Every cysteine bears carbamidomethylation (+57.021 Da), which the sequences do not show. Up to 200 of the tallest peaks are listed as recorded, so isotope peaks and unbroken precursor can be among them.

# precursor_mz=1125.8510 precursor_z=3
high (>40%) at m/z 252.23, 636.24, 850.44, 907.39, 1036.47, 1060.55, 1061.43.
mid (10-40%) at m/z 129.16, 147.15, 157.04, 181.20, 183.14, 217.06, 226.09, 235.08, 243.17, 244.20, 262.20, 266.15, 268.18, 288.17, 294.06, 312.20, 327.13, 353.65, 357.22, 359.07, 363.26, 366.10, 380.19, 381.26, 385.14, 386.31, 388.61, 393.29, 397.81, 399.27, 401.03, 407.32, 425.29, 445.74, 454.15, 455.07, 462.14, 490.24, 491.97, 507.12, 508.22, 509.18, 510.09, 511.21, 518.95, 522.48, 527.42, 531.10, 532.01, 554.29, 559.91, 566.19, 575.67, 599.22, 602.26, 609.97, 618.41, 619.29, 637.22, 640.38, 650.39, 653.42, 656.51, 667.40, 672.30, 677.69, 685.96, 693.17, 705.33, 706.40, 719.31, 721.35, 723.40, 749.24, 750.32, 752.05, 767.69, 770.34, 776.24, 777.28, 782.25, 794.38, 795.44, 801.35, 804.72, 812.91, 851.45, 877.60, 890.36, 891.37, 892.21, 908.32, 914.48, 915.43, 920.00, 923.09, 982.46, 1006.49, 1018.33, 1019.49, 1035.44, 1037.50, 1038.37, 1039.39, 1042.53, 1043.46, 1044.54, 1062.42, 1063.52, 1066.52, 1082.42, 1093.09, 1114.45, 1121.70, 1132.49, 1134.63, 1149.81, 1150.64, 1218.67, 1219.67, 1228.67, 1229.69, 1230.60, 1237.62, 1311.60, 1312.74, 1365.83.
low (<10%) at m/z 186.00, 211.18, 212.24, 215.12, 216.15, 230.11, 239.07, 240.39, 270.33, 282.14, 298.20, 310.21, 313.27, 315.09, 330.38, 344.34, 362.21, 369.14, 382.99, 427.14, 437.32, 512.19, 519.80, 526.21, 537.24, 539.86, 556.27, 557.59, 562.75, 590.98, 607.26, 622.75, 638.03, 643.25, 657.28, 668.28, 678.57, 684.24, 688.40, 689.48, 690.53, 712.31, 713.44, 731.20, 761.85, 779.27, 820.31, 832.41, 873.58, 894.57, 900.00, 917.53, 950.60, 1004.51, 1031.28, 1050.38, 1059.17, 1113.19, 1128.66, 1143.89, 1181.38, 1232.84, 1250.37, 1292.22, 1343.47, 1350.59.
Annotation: 147.15: y1 | 235.08: b2-17 | 252.23: b2 | 262.20: y2 | 380.19: b3 | 507.12: y4 | 508.22: b4 | 619.29: b5-17 or b11(2+) | 636.24: y5 or b5 | 705.33: b6-18 or y12(2+) | 723.40: b6 | 749.24: y6 | 794.38: b7 | 795.44: b7 13C | 832.41: y7-18 | 850.44: y7 | 851.45: y7 13C | 907.39: b8 | 908.32: b8 13C | 1019.49: b9-17 | 1036.47: b9 | 1037.50: b9 13C | 1043.46: y9-17 | 1044.54: y9-17 13C | 1060.55: y9 | 1061.43: y9 13C | 1228.67: y11 | 1311.60: y12-98
Top hit: NHQQQSAIELSEASENAET(ph)PAPLTLENMDK (70%); alternatively NHQQQSAIELS(ph)EASENAETPAPLTLENMDK (15%); alternatively NHQQQSAIELSEAS(ph)ENAETPAPLTLENMDK (10%)
The doubt is over which residue is modified.
Source protein: ADP-ribosylation factor guanine nucleotide-exchange factor SEC7 (SEC7, P11075)
Location: 442-471
Neutral mass: 3374.531 Da

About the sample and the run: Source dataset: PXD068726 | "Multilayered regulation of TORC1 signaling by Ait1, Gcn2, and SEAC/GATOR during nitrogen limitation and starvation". Species: Saccharomyces cerevisiae. The enzyme used for digestion was trypsin. The data come from Orbitrap Fusion Lumos. Fragment masses are of low resolution, good to about 0.5 m/z.